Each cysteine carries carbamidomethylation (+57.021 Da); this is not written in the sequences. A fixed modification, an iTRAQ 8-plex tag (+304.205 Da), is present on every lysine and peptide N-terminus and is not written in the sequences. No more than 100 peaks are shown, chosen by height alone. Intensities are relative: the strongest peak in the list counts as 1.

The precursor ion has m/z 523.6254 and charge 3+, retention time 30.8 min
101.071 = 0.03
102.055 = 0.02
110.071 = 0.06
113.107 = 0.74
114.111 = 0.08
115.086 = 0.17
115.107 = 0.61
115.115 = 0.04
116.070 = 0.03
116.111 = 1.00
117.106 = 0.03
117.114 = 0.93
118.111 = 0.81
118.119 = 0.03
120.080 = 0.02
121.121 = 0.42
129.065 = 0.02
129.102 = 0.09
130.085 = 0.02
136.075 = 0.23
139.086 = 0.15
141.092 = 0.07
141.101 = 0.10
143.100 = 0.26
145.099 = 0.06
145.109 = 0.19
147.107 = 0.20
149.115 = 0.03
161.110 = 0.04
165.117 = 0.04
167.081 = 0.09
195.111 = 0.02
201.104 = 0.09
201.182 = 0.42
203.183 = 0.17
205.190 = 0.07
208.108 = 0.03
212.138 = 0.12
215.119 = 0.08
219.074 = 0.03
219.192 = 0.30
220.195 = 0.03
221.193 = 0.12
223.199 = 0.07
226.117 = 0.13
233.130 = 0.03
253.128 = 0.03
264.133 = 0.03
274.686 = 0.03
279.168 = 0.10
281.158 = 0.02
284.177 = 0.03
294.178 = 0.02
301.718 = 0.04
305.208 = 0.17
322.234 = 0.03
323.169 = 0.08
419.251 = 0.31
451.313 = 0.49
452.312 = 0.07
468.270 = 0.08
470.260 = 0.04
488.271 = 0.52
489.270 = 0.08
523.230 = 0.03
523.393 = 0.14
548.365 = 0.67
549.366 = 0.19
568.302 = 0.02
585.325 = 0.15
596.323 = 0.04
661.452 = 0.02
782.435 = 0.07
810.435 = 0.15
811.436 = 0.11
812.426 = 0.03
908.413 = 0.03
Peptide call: NS(+79.97)PPQLPK, probability 99%
Backbone bonds with an ion: 4 of 7
Protein: Ubiquitin carboxyl-terminal hydrolase 7 (Usp7, Q9VYQ8)
Position in protein: 35-42
Organism: Drosophila melanogaster
Precursor neutral mass: 1567.854 Da
Order not shown by the fragments: S2-Q5
What each peak is: reporter at 116.111; reporter at 117.114; reporter at 118.111; reporter at 113.107; y2 at 548.365; reporter at 115.107; b2-H3PO4 at 488.271; y1 at 451.313; reporter at 121.121; b1 at 419.251; y2 isotope at 549.366; tag ion at 305.208; b5-H3PO4 at 810.435; b3-H3PO4 at 585.325; b5-H3PO4 isotope at 811.436; b2-H3PO4 isotope at 489.270; PPQ internal at 323.169; reporter at 114.111; y1 isotope at 452.312; reporter at 115.115; reporter at 117.106; Q immonium at 101.071; reporter at 118.119; y2 2+ at 274.686; b5 at 908.413; y3 at 661.452

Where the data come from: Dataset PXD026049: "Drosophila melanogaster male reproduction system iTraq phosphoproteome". The sample was prepared from Drosophila melanogaster. The study asks how Wolbachia (wMel) infection changes the phosphoproteome of the male reproductive system of Drosophila melanogaster, in relation to spermatogenesis. Male reproductive systems from Wolbachia-infected flies and uninfected (Wolbachia-free) flies were compared in three biological replicates each using iTRAQ labelling and phosphopeptide enrichment. The sample: material: male reproductive system (testis, accessory gland, ejaculatory duct, ejaculatory bulb); extract: TiO2 phosphopeptide enrichment; mixed conditions: Wolbachia wMel-infected and uninfected males, 3 replicates each. The sample was digested using trypsin. Fragmentation: HCD; instrument: Q Exactive HF.